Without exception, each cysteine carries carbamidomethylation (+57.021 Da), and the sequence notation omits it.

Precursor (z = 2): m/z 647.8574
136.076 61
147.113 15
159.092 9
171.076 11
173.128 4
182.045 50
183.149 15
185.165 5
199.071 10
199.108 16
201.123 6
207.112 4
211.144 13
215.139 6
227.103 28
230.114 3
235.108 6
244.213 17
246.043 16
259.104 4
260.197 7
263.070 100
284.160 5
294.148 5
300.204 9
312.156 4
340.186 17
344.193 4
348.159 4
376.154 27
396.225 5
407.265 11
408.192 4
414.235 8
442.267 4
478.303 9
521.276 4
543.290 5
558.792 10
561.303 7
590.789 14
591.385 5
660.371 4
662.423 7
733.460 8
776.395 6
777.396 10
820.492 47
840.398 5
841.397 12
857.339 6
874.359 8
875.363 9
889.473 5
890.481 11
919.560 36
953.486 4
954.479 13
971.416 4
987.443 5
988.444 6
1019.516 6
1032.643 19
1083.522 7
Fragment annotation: 147.11 = y1; 260.20 = y2; 407.27 = y3; 478.30 = y4; 591.39 = y5; 662.42 = y6; 733.46 = y7; 820.49 = y8; 919.56 = y9; 1032.64 = y10; 263.07 = b2; 376.15 = b3; 199.07 = b2-CH4SO; 312.16 = b3-CH4SO; 348.16 = a3; 230.11 = int(SAA)
Possible peptides:
* DM[Oxidation]IVSAALAFLK (99%)
PTMs: oxidation on M2 | Molecular formula: C59H99N13O17S | Theoretical neutral mass: 1293.7003 Da | Mass error: -0.0 ppm | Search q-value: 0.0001 | Source protein: Rhodanese domain-containing protein (EHI_181530, C4M8R5) | Residues: 369-380 | Taxon: Entamoeba histolytica | Observed mass: 1293.700 Da

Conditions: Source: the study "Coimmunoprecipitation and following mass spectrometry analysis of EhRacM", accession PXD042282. Sample: Entamoeba histolytica HM-1:IMSS. DSP crosslinking, anti-HA agarose immunoprecipitation, HA-peptide elution; SP3 cleanup, reduction/alkylation, on-bead trypsin digestion; nanoLC C18 reverse-phase, Orbitrap Fusion Lumos DDA with HCD; Mascot/Scaffold search. Sample details: strain: HM-1:IMSS; material: trophozoites; genotype: empty vector (pEhEx-HA mock); treatment: DSP crosslinking; medium: BIS medium; extract: anti-HA co-immunoprecipitation eluate. Peptides were generated by digestion with trypsin. Analysis was carried out on Orbitrap Fusion Lumos.